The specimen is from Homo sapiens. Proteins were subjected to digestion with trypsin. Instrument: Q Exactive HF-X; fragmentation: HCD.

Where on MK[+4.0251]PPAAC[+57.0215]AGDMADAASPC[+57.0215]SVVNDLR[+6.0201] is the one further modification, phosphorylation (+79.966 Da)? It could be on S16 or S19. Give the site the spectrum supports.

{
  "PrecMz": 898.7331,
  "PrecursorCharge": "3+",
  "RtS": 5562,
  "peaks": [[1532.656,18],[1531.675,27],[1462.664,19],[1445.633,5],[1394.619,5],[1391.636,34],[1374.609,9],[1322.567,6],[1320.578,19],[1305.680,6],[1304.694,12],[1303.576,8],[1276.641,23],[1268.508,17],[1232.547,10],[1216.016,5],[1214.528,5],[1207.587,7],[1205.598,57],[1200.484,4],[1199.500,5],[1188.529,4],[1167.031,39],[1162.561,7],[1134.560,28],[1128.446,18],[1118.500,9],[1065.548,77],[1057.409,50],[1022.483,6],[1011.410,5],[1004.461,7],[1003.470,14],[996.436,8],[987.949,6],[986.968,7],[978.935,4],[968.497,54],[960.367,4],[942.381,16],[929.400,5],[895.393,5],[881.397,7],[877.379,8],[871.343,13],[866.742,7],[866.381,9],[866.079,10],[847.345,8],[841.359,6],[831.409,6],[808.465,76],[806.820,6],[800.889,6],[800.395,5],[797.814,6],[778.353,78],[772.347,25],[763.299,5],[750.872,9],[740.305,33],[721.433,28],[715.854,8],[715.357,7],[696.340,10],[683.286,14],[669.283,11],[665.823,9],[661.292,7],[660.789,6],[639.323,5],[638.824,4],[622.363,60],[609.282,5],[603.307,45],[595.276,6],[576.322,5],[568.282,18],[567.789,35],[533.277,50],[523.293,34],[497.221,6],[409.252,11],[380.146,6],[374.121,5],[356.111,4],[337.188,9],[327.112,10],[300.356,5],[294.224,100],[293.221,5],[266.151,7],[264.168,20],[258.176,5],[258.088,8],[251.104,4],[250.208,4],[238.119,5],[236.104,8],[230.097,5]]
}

Compatible with y7 at 808.465, y8 at 968.497 and y9 at 1065.548: S16. Not compatible: S19. The location is S16: MK[+4.0251]PPAAC[+57.0215]AGDMADAAS[+79.9663]PC[+57.0215]SVVNDLR[+6.0201].

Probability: 99%
Assignments:
b2 264.168
int(PPA) 266.151
y2 294.224
int(PPAA) 337.188
y3 409.252
int(PPAAC[+57.0215]) 497.221
y4 523.293
y9^2 533.277
y10-H3PO4^2 567.789
y11-H3PO4^2 603.307
y5 622.363
y12-H3PO4^2 638.824
y12-H3PO4^2 M+1 639.323
b13^2 660.789
b13^2 M+1 661.292
y13-H3PO4^2 696.340
y6 721.433
b16-NH3^2 806.820
y7 808.465
b8 831.409
precursor-H3PO4^3 866.079
y8 968.497
b10 1003.470
y9 1065.548
y22-H3PO4^2 1118.500
y10-H3PO4 1134.560
y23-H3PO4^2 1167.031
b12-NH3 1188.529
y11-H3PO4 1205.598
y10-H2O 1214.528
y23^2 1216.016
y10 1232.547
y12-H3PO4 1276.641
y11 1303.576
b13 1320.578
y12 1374.609
b15-NH3 1445.633
b16-H3PO4 1531.675